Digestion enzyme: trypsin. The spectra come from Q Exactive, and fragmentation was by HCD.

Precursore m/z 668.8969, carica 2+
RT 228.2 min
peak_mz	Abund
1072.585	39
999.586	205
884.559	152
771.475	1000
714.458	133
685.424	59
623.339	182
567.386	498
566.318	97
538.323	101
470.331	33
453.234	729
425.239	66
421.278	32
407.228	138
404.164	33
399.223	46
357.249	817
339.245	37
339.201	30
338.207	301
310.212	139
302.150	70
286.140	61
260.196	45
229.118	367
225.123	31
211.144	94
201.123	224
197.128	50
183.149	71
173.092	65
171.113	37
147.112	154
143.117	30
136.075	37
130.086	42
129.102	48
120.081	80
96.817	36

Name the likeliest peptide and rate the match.
1) [Gln->pyro-Glu]-QLIDIGFPLPLK, 0.99

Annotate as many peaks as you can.
120.081 is imm. F, 129.102 is y1-H2O+, 130.086 is y1-NH3+, 143.117 is IG-CO internal, 147.112 is y1+, 171.113 is IG internal, 183.149 is PL-CO internal, 197.128 is a2+, 201.123 is ID-CO internal, 211.144 is PL internal, 225.123 is b2+, 229.118 is ID internal, 260.196 is y2+, 286.140 is DIG internal, 302.150 is GFP internal, 310.212 is a3+, 338.207 is b3+, 357.249 is y3+, 399.223 is IDIG internal, 421.278 is PLPL internal, 425.239 is a4+, 453.234 is b4+, 470.331 is y4+, 538.323 is a5+, 566.318 is b5+, 567.386 is y5+, 623.339 is b6+, 714.458 is y6+, 771.475 is y7+, 884.559 is y8+, 999.586 is y9+